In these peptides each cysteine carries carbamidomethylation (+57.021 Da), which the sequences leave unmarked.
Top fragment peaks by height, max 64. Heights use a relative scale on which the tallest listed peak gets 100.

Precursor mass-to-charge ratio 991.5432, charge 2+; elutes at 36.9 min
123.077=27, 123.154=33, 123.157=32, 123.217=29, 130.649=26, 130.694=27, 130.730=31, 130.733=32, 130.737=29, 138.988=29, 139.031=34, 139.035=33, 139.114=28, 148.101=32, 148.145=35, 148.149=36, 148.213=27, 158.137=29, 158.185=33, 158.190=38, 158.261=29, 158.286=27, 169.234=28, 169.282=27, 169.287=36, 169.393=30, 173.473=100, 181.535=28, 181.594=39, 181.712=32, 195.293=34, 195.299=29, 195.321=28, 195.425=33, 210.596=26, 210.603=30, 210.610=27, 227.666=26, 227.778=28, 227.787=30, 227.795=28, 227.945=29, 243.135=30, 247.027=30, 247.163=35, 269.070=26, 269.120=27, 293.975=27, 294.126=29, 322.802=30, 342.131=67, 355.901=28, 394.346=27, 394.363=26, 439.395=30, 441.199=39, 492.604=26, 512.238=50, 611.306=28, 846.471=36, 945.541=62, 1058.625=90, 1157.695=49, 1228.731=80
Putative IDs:
1) ELAPDEVAVIVNNLTGSIK | 90%
Molecular formula: C87H148N22O30; Calculated mass: 1981.0732 Da; Protein: SPFH domain / Band 7 family protein (KsCSTR_06150, Q1PZW6); Location: 42-60; Stretches of unproven order: E1-L2, A3-V7, N12-K19
Matched peaks: 846.471 y8 | 945.541 y9 +V | 1058.625 y10 +I | 1157.695 y11 +V | 1228.731 y12 +A | 243.135 b2 +EL

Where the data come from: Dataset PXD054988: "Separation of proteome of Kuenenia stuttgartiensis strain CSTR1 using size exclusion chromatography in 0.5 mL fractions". Sampled organism(s): Candidatus Kuenenia stuttgartensis. Protein cleavage by trypsin. Mass spectrometer: Orbitrap Fusion. Fragmentation method: HCD.